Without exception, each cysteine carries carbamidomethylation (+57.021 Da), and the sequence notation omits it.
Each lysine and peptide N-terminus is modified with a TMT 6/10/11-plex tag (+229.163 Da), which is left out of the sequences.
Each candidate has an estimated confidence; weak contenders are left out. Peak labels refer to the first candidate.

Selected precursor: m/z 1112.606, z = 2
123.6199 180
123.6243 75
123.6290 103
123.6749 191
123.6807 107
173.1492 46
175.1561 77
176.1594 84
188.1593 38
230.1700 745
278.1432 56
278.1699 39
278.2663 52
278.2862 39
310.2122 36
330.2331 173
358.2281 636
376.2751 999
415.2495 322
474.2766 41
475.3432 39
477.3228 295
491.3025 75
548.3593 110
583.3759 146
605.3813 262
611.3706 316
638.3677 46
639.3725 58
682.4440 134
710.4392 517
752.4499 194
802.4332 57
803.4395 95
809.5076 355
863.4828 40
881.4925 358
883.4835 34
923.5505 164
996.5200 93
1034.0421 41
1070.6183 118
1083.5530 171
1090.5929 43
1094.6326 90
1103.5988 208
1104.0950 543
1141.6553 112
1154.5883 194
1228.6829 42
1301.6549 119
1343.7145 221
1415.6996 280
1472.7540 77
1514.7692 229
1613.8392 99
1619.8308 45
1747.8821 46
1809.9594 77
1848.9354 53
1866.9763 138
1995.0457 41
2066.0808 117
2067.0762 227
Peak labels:
y1: 376.2751
cleaved tag: 230.1700
b1: 358.2281
parent-NH3^2+: 1104.0950
b5: 710.4392
y6: 881.4925
b6: 809.5076
b2: 415.2495
b4: 611.3706
y2: 477.3228
y11: 1415.6996
y4: 605.3813
y12: 1514.7692
b11: 1343.7145
parent-H2O^2+: 1103.5988
y5: 752.4499
y9: 1154.5883
a1: 330.2331
y8: 1083.5530
b7: 923.5505
a4: 583.3759
y16: 1866.9763
a5: 682.4440
y10: 1301.6549
b8: 1070.6183
b9: 1141.6553
y3: 548.3593
y13: 1613.8392
y7: 996.5200
b12: 1472.7540
y15: 1809.9594
b16: 1848.9354
b15: 1747.8821
b13: 1619.8308
b10: 1228.6829
y6-H2O: 863.4828
What it could be:
- QGPVVVNFASDEFGATK (confident)
Modified residues: only the fixed ones
Chemical formula: C95[13C]8H160N22[15N]2O30
Theoretical neutral mass: 2223.1941 Da
Cleavages seen: 15 of 16
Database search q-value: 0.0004
From protein: ABC transporter substrate-binding protein (DQK91_13695, A0A6P1ZF97)
Location: 149-165
Termini: one end was not made by the enzyme
Residues the ladder does not order: P3-V4

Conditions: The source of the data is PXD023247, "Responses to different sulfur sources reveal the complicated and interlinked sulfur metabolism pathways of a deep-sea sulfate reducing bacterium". Sample organism: Oceanidesulfovibrio marinus. Experimental condition: run type: fraction series; strain: CS1; material: cells. Proteins were cut into peptides with trypsin. Mass spectrometer Q Exactive Plus, fragmentation HCD.